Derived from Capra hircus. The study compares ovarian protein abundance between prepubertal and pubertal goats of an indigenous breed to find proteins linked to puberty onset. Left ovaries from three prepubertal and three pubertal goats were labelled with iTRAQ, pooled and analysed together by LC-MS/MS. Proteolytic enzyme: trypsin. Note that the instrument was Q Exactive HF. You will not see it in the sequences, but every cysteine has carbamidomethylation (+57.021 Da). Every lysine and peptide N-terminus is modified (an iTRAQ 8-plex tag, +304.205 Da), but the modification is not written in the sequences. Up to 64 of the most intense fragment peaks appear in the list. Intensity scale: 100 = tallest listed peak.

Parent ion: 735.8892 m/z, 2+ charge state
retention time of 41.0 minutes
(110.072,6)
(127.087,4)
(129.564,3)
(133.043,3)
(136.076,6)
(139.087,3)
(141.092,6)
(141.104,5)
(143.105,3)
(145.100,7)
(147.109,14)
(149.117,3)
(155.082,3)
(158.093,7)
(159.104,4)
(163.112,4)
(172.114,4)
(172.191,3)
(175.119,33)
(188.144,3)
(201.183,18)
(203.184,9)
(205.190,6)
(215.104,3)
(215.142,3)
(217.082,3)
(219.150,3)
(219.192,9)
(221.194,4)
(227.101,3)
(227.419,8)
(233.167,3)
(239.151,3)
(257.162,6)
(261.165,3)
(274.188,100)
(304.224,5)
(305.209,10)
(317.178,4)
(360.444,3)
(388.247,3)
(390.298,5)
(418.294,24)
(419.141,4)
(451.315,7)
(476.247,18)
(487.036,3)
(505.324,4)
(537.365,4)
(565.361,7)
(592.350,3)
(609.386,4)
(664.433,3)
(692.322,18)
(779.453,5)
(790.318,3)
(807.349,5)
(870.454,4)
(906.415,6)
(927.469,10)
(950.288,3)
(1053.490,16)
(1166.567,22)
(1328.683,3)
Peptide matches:
  LFVDTDSDVR (near certain, 99%)
Mods: only the fixed ones
Molecular formula: C57[13C]7H103N16[15N]O22
Calculated mass: 1469.7669 Da
Precursor mass error: -2.1 ppm
Order taken from the database: T5-D6, S7-D8
Peaks accounted for: 274.188 is y2, 175.119 is y1, 418.294 is b1, 476.247 is y4, 692.322 is y6, 1053.490 is y9, 565.361 is b2, 158.093 is y1-NH3, 906.415 is y8, 257.162 is y2-NH3, 807.349 is y7, 390.298 is a1, 779.453 is b4, 537.365 is a2, 419.141 is internal-DTDS, 664.433 is b3, 790.318 is y7-NH3, 217.082 is internal-DT, 215.104 is internal-VD